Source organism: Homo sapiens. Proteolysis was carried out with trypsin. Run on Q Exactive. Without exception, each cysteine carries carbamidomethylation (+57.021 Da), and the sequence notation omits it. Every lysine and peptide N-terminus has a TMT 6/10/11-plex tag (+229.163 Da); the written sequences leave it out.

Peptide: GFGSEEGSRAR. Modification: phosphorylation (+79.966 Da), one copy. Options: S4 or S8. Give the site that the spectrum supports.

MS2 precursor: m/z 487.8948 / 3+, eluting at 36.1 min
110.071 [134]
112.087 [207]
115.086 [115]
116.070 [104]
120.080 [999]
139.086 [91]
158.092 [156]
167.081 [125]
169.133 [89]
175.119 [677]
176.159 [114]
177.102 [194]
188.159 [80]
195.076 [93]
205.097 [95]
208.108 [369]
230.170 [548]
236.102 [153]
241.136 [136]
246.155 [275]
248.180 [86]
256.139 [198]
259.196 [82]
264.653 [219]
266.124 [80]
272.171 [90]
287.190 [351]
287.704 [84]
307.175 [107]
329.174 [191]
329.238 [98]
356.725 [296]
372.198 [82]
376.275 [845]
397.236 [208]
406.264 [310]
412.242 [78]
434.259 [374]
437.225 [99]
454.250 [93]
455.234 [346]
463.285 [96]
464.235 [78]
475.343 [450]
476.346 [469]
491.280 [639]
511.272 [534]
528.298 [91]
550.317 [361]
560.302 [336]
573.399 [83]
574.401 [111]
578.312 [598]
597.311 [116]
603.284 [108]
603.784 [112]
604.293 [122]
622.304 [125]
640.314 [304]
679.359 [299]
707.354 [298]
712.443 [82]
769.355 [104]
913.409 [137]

S8 is the site: GFGSEEGS(ph)RAR. When tested against b4 at 578.312 and b5 at 707.354, the placement at S8 holds and the placement at S4 does not.

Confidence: very strong
Peak labels: 112.087 imm. R-NH3 | 120.080 imm. F | 158.092 y1-NH3 | 175.119 y1 | 177.102 internal FG-CO | 205.097 internal FG | 230.170 whole tag | 246.155 y2 | 259.196 a1 | 264.653 y5-H3PO4++ | 287.190 b1 | 329.174 y6-H3PO4++ | 406.264 a2 | 434.259 b2 | 455.234 prec-H3PO4+++ | 463.285 a3 | 491.280 b3 | 528.298 y5-H3PO4 | 550.317 a4 | 560.302 b4-H2O | 578.312 b4 | 679.359 a5 | 707.354 b5